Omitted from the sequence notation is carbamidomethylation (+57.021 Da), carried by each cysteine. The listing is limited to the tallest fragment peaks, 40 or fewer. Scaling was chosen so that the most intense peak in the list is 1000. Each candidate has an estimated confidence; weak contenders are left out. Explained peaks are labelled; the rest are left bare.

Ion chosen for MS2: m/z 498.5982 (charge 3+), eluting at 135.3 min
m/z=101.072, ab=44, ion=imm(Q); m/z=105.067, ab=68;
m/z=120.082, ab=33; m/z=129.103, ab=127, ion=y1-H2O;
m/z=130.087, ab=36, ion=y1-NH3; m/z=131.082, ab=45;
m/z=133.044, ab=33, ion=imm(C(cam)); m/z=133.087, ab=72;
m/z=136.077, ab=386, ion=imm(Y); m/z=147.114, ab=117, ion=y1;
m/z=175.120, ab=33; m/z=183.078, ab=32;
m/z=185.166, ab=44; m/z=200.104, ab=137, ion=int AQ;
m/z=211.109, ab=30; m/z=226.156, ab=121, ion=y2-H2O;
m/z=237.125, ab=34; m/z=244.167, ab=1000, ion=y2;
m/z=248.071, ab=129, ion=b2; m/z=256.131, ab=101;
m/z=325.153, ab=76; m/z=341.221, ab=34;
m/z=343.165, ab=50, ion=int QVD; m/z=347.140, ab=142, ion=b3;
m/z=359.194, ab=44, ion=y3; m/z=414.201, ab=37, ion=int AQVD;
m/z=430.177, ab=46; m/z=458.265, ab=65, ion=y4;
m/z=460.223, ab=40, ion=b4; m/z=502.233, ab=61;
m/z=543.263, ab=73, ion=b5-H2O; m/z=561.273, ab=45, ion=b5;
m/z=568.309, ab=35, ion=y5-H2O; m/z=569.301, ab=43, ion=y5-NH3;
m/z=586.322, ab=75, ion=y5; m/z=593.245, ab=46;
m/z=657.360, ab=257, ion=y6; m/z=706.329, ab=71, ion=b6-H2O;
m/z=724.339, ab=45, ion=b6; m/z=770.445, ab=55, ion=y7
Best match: SCVITYLAQVDPK - firm
Mods: only the fixed ones; Chemical formula: C66H108N16O21S; Monoisotopic mass: 1492.7596 Da; Error: +8.8 ppm; Cleavages seen: 11 of 12; Protein's organism: Homo sapiens; Measured neutral mass: 1492.773 Da

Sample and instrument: Sample organism: Homo sapiens. Sample conditions: method: Q Exactive, LC-MS/MS. The digestion used trypsin. The method of fragmentation was HCD.